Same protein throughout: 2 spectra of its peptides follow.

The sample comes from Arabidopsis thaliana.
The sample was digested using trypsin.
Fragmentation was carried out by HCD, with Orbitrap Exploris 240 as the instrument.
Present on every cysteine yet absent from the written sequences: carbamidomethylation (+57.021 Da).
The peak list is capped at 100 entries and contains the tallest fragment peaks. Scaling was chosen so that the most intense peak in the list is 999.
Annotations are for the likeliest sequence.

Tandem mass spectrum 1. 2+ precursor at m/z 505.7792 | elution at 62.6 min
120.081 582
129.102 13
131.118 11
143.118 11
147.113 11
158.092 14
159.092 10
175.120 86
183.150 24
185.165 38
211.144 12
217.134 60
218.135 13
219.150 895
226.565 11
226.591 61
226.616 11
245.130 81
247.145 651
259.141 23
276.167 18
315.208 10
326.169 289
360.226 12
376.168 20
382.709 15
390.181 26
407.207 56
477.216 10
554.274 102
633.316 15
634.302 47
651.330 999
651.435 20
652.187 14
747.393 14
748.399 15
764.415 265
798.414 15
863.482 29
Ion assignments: y1+ +R (175.120) | y2+ +T (276.167) | y3+ +M (407.207) | y4+ +F (554.274) | y5+ +P (651.330) | y5++ (326.169) | y6+ +I (764.415) | y6++ (382.709) | y7+ +V (863.482) | b2+ +FV (247.145) | b3+ +I (360.226) | y1-NH3+ (158.092) | y2-NH3+ (259.141) | y3-NH3+ (390.181) | y5-H2O+ (633.316) | y5-NH3+ (634.302) | y6-NH3+ (747.393) | a2+ (219.150) | int(IP-CO) (183.150) | int(IP) (211.144) | int(PF-CO) (217.134) | int(PF) (245.130) | int(PFM) (376.168) | int(PFMT) (477.216) | immonium F (120.081) | int(PF-CO) isotope (218.135)
Ranked matches: {"FVIPFMTR": "secure"}

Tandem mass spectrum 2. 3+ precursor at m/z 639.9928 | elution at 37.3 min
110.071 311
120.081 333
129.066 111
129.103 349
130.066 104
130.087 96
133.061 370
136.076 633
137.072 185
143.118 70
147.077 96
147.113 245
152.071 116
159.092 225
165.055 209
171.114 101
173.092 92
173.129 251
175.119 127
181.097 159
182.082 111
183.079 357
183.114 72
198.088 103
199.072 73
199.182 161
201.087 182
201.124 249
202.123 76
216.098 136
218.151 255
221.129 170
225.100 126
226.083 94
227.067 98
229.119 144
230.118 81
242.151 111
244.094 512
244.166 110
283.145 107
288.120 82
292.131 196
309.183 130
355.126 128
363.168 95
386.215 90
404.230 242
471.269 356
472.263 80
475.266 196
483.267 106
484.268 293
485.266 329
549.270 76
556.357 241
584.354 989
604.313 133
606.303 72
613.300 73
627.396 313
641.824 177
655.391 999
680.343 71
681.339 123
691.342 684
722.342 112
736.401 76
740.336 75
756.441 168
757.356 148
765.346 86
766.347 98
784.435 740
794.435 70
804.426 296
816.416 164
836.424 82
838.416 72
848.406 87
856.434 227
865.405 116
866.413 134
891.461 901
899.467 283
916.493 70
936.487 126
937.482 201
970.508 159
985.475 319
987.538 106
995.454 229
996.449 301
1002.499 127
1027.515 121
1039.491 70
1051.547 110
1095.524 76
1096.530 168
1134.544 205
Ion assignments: y1+ +K (147.113) | y2+ +A (218.151) | y3+ +W (404.230) | y4+ +A (475.266) | y5+ +E (604.313) | y6+ +S (691.342) | y7+ +L (804.426) | y8+ +S (891.461) | y10+ +N[+0.9840]Q (1134.544) | b5+ (471.269) | b6+ +L (584.354) | b7+ +A (655.391) | b8+ +E (784.435) | b9+ +N[+0.9840] (899.467) | b10+ +Q (1027.515) | y1-H2O+ (129.103) | y1-NH3+ (130.087) | y2-NH3+ (201.124) | y9-NH3+ (1002.499) | b2-NH3++ (120.081) | b11-NH3++ (549.270) | a6+ (556.357) | a7+ (627.396) | a8+ (756.441) | int(SAG-H2O) (198.088) | int(SAG) (216.098) | int(AGL) (242.151) | int(SEA) (288.120) | immonium W (159.092)
Ranked matches: {"RVSAGLAEN[+0.9840]QSLSEAWAK": "probable"}

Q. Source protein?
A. Photosystem II CP47 reaction center protein (psbB, P56777).

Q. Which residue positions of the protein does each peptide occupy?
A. FVIPFMTR (61-68), RVSAGLAENQSLSEAWAK (287-304).

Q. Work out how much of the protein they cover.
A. 5%, that is 26 of 508 residues.